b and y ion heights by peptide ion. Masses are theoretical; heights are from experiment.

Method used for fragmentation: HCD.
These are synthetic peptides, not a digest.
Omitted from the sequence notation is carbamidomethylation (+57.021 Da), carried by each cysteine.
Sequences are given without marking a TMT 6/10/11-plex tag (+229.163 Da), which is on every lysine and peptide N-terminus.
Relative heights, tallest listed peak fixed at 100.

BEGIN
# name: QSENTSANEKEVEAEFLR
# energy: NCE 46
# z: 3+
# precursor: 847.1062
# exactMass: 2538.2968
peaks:
(120.081, 45%) imm F
(175.119, 100%) y1
(288.203, 12%) y2
(358.229, 61%) b1
(435.271, 33%) y3
(445.261, 28%) b2
(564.314, 6%) y4
(574.303, 32%) b3
(635.351, 29%) y5
(675.385, 2%) y9++
(688.346, 29%) b4
(764.394, 6%) y6
(774.407, 5%) b10++
(789.394, 10%) b5
(838.928, 5%) b11++
(863.462, 11%) y7
(876.426, 9%) b6
(888.462, 5%) b12++
(947.463, 5%) b7
(952.984, 3%) b13++
(992.505, 5%) y8
(1061.506, 5%) b8
(1190.549, 5%) b9
(1349.763, 1%) y9
END

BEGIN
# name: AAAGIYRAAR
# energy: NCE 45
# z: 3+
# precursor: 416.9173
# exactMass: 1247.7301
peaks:
(175.119, 63%) y1
(246.156, 9%) y2
(301.207, 34%) b1
(317.193, 30%) y3
(318.682, 4%) y5++
(372.244, 67%) b2
(375.224, 2%) y6++
(403.735, 3%) y7++
(443.282, 58%) b3
(466.779, 7%) b7++
(474.772, 5%) y9++
(500.303, 100%) b4
(613.387, 10%) b5
(877.500, 3%) y8
END

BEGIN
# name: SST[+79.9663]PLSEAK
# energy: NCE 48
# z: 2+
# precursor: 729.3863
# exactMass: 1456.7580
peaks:
(317.202, 100%) b1
(376.276, 74%) y1
(404.234, 58%) b2
(447.313, 75%) y2
(576.355, 24%) y3
(663.387, 50%) y4
(776.472, 9%) y5
(873.524, 32%) y6
END